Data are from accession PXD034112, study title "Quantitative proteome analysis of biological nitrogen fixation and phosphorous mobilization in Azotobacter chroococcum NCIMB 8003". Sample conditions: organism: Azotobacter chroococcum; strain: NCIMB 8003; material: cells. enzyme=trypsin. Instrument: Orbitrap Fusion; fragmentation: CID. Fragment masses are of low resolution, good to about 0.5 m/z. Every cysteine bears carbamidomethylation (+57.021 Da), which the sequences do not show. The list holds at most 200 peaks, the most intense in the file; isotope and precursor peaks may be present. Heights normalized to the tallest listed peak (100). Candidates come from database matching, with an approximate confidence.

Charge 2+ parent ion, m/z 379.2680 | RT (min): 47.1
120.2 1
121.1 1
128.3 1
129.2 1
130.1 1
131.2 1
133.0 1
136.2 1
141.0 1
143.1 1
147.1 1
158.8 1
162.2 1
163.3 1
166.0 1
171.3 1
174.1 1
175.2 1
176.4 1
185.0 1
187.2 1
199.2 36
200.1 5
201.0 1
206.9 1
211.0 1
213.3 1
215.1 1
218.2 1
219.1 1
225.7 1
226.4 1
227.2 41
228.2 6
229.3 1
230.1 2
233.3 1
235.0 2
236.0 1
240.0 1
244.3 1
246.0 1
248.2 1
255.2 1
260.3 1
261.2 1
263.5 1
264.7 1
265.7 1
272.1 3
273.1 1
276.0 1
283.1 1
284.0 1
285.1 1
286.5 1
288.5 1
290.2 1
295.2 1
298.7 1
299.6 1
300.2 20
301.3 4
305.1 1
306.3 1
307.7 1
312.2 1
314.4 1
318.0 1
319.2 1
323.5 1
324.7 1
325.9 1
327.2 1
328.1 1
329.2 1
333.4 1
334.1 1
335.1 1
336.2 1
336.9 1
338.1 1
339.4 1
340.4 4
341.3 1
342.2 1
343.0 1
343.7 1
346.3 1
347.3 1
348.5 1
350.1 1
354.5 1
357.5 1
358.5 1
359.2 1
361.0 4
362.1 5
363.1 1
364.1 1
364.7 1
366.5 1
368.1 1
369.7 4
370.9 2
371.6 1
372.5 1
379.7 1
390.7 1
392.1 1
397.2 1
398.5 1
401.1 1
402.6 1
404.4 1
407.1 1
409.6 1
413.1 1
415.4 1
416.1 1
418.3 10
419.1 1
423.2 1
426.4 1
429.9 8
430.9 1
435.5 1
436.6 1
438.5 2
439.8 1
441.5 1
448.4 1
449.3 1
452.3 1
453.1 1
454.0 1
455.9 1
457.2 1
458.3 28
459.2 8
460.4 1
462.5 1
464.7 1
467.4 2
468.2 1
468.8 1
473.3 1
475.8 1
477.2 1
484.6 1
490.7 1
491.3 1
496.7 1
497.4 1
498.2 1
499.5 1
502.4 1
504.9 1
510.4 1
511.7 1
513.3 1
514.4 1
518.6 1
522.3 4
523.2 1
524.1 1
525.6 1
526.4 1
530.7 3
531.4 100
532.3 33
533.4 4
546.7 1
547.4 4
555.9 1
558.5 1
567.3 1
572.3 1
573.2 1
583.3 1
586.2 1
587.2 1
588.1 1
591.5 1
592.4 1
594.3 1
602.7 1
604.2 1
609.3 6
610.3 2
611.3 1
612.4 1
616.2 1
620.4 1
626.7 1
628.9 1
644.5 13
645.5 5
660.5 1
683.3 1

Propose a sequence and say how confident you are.
ILLGITK
Confidence: 0.99

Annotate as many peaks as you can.
a2 (199.2), b2 (227.2), b3 (340.4), y4 (418.3), y4 isotope (419.1), y5 (531.4), y5 isotope (532.3), y6 (644.5), y6 isotope (645.5)